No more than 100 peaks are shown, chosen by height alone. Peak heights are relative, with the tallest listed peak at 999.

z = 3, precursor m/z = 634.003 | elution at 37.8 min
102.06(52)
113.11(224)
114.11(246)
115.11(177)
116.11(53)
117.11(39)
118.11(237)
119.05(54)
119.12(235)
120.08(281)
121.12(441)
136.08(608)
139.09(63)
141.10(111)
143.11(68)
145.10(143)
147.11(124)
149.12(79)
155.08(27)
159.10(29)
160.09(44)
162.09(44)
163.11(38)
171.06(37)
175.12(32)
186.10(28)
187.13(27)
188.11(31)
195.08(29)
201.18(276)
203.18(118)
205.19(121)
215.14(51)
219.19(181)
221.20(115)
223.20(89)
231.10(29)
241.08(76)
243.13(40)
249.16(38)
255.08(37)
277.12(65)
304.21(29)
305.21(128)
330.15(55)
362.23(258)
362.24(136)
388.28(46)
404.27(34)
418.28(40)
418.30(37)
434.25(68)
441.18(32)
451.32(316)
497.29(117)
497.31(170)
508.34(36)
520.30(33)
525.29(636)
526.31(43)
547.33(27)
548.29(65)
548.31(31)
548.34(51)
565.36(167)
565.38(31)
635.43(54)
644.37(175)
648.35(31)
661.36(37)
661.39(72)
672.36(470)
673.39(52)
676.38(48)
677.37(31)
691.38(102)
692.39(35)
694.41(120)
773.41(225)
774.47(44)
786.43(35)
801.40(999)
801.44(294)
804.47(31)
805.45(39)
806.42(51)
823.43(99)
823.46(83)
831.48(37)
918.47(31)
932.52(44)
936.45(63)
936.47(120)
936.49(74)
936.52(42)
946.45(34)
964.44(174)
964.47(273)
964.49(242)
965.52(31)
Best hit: [iTRAQ8plex]-GYFEYIEENK[iTRAQ8plex], probability 99%
Chemical formula: C74[13C]14H130N18[15N]2O26; Share of listed intensity explained: 56%; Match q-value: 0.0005; From protein: Heterogeneous nuclear ribonucleoprotein U (Hnrnpu, Q8VEK3); Location: 232-241; Organism: Mus musculus
Marked peaks:
- reporter, 113.11
- reporter, 114.11
- reporter, 115.11
- reporter, 116.11
- reporter, 117.11
- reporter, 118.11
- reporter, 119.12
- reporter, 121.12
- immonium Y, 136.08
- IE internal, 243.13
- FE internal, 277.12
- intact tag, 305.21
- b1, 362.23
- y1, 451.32
- a2, 497.31
- b2, 525.29
- y2-17, 548.34
- y2, 565.36
- a3, 644.37
- b3, 672.36
- y3-18, 676.38
- y3-17, 677.37
- y3, 694.41
- b4, 801.40
- y4-17, 806.42
- y4, 823.43
- a5, 936.47
- y5, 936.52
- b5-18, 946.45
- b5, 964.47

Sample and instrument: Derived from Mus musculus. The protease here was trypsin. Data acquired on TripleTOF 5600.